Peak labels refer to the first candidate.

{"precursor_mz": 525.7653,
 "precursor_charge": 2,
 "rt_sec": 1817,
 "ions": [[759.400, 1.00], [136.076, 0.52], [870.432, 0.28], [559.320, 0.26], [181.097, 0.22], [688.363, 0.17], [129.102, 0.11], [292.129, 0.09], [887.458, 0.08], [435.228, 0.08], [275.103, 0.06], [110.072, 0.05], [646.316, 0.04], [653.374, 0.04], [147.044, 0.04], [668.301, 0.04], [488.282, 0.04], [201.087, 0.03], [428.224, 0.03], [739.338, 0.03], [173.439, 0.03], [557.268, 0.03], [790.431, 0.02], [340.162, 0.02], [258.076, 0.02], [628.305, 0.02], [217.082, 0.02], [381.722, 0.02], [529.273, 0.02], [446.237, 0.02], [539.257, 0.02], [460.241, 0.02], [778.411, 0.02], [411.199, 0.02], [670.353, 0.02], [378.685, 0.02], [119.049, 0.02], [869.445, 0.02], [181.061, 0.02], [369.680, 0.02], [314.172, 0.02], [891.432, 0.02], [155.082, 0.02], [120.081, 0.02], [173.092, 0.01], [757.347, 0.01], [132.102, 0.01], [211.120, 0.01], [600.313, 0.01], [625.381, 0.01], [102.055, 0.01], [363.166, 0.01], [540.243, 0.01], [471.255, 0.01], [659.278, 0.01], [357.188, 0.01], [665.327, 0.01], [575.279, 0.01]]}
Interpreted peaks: 132.102 y1; 488.282 y4; 559.320 y5; 688.363 y6; 759.400 y7; 887.458 y8; 292.129 b2; 363.166 b3; 314.172 y3-H2O; 471.255 y4-NH3; 670.353 y6-H2O; 869.445 y8-H2O; 870.432 y8-NH3; 435.228 y8-H2O++; 275.103 b2-NH3; 173.092 internal AE-CO; 201.087 internal AE; 357.188 internal EAR; 428.224 internal AEAR; 102.055 imm E; 136.076 imm Y
Best candidate: YQAEAREAL
Match confidence: 99%
Modified residues: none; Formula: C45H71N13O16; Calculated monoisotopic mass: 1049.5142 Da; Precursor error: +1.8 ppm; Explained intensity: 71%; Cleavages seen: 6 of 8; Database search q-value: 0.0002; Observed mass: 1049.516 Da; Residues the ladder does not order: R6-A8

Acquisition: This sample is of Homo sapiens origin. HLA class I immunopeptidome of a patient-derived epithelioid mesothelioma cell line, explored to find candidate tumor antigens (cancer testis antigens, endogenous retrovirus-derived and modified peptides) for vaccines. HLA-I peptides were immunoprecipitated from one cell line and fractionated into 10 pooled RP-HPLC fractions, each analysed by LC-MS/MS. These are peptides measured without any protease digest. Tandem mass spectra were obtained on Orbitrap Fusion.